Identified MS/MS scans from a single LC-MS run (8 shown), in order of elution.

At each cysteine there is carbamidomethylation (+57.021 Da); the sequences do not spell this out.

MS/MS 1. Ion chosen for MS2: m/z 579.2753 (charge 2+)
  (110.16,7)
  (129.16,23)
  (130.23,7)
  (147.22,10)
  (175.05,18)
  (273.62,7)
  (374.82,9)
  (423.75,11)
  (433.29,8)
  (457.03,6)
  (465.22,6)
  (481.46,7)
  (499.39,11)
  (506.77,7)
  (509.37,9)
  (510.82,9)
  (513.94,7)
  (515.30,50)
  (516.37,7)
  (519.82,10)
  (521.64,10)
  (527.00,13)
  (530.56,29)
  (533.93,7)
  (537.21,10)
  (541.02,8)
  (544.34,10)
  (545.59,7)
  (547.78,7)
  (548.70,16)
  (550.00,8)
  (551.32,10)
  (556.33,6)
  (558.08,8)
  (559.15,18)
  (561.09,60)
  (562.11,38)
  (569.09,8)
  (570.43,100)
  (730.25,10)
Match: KGSASCGTSFR, strong, 90%
Fragment ions:
mz,ion
175.05,y1
515.30,y10^2
570.43,precursor-H2O^2

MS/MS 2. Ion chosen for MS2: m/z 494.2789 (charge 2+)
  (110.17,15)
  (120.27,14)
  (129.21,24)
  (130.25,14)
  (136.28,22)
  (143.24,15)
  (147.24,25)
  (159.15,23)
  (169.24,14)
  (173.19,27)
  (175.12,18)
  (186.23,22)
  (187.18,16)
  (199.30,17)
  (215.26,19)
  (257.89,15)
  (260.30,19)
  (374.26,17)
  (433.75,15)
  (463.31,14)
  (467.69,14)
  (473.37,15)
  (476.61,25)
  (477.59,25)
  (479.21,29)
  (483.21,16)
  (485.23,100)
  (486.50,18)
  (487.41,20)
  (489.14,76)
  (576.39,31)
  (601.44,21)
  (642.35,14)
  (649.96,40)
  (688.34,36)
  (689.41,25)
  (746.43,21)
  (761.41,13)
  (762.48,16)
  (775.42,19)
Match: EGLSNINLK, very strong, 99%
Fragment ions:
mz,ion
129.21,y1-H2O
147.24,y1
159.15,a2
187.18,b2
260.30,y2
374.26,y3
483.21,b5-H2O
485.23,precursor-H2O^2
487.41,y4
601.44,y5
688.34,y6

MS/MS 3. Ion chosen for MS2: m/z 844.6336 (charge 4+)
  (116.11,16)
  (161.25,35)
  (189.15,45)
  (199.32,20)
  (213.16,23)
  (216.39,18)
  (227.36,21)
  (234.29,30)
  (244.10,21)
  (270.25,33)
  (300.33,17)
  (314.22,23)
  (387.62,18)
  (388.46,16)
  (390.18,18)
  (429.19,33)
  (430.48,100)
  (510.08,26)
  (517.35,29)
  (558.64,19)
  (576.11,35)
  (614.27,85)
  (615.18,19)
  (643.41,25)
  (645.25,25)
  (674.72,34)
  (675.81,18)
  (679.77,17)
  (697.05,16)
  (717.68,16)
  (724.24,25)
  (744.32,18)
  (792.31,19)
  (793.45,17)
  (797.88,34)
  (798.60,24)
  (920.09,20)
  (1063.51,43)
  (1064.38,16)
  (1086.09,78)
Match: TSPDTDSEM[Oxidation]LIDQSPSDDKGHTEENLSPVSK, strong, 90%
Fragment ions:
mz,ion
161.25,a2
189.15,b2
234.29,y2
430.48,y4
517.35,y5
614.27,y17^3
643.41,y18^3
724.24,y20^3
744.32,y7
792.31,b22^3
1063.51,y29^3

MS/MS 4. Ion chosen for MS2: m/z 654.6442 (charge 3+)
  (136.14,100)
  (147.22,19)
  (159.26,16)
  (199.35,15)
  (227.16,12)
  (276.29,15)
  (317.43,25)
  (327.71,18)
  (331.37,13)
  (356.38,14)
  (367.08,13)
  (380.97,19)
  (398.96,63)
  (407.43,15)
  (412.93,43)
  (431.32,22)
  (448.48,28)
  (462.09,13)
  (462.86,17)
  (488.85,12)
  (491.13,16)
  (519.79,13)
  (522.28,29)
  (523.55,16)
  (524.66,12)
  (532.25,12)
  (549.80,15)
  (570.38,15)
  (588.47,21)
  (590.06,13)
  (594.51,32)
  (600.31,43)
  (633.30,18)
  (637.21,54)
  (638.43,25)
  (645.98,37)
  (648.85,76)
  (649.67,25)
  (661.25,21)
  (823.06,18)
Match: YPIEHGIITNWDDMEK selected as M+1, strong, 85%
Fragment ions:
mz,ion
136.14,immonium Y
147.22,y1
159.26,immonium W
276.29,y2
407.43,y3
519.79,y8^2
522.28,y4
600.31,y15^3
637.21,y5
661.25,y11^2

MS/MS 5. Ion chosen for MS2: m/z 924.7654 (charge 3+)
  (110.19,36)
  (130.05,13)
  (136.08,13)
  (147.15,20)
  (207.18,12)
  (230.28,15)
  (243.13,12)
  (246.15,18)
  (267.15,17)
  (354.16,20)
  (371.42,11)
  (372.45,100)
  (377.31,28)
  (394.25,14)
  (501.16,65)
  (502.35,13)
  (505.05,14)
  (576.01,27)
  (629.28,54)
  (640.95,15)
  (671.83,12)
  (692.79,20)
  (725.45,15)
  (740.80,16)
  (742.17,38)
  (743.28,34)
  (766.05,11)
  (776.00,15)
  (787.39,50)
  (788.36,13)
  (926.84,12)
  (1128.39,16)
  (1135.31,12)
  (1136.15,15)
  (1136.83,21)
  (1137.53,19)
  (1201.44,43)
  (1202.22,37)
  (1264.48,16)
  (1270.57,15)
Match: AYHEQLSVAEITSSCFEPNSQM[Oxidation]VK selected as M+1, strong, 90%
Fragment ions:
mz,ion
110.19,immonium H
130.05,y1-NH3
136.08,immonium Y
147.15,y1
207.18,a2
246.15,y2
354.16,b3-H2O
501.16,b4
502.35,b4 13C
629.28,b5
671.83,b12^2 or y11^2
725.45,b6-NH3
742.17,b6
766.05,y13^2
1128.39,b10
1136.15,y20^2

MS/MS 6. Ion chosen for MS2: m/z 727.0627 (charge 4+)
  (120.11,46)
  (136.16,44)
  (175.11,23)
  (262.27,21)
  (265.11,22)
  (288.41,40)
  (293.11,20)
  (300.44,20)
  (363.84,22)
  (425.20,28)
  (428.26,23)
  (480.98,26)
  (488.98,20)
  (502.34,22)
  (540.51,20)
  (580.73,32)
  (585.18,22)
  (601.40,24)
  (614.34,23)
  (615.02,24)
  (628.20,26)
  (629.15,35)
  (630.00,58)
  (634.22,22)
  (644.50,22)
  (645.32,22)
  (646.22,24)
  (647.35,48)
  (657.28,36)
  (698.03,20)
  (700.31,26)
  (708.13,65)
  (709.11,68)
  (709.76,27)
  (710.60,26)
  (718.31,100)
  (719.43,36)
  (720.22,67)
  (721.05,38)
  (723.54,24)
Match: GDFNGQMYETTEDCPSIMEQFHLR, strong, 90%
Fragment ions:
mz,ion
120.11,immonium F
136.16,immonium Y
175.11,y1
288.41,y2
425.20,y3
480.98,y7^2
580.73,y9^2
700.31,y5

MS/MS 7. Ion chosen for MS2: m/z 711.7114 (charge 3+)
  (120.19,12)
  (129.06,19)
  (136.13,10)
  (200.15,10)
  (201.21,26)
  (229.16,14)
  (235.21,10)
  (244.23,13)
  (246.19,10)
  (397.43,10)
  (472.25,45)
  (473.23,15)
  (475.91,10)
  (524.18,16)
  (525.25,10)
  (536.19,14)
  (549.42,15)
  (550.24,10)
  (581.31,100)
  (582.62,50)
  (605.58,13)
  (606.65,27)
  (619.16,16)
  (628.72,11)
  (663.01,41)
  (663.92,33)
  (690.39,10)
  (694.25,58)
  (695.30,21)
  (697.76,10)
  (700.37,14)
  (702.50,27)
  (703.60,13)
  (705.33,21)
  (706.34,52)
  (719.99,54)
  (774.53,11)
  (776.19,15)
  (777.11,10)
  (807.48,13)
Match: DLKDPHSSAFLNLIGYVSR selected as M+1, strong, 90%
Fragment ions:
mz,ion
120.19,immonium F
136.13,immonium Y
201.21,a2
229.16,b2
397.43,b7^2
472.25,b4
473.23,b4 13C
524.18,y4
581.31,y5
606.65,b11^2
694.25,y6
695.30,y6 13C
706.34,b6
719.99,b13^2
807.48,y7

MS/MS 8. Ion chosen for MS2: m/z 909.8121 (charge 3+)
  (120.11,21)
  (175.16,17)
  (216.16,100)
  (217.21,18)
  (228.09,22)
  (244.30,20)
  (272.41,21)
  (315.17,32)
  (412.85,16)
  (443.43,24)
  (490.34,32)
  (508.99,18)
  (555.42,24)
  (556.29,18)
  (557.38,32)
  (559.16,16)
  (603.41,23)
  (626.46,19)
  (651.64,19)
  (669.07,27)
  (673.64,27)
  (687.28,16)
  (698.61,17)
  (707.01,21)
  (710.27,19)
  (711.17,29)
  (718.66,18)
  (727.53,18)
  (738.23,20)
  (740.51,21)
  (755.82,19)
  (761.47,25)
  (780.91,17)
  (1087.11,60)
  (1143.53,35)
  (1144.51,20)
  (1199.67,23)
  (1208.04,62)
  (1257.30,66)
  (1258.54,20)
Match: SQVQLLALDGHLYAVGGECLLSVER, strong, 90%
Fragment ions:
mz,ion
175.16,y1
216.16,b2
315.17,b3
490.34,y4
603.41,y5
687.28,y19^3
711.17,b13-H2O^2
740.51,b7
755.82,b14^2
1143.53,y21^2

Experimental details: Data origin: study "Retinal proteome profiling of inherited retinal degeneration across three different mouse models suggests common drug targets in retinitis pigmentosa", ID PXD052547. Material from Mus musculus was analysed. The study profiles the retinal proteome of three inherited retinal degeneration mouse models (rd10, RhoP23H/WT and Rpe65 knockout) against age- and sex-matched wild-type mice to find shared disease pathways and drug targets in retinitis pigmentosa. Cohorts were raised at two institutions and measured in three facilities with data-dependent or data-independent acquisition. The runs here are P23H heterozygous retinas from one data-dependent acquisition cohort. The sample: material: retina; genotype: RhoP23H/WT heterozygous; health: retinitis pigmentosa model (autosomal dominant). Proteolysis: trypsin. Instrument: Orbitrap Fusion Lumos (fragmentation by HCD). The fragment scans are low resolution (about ±0.5 m/z).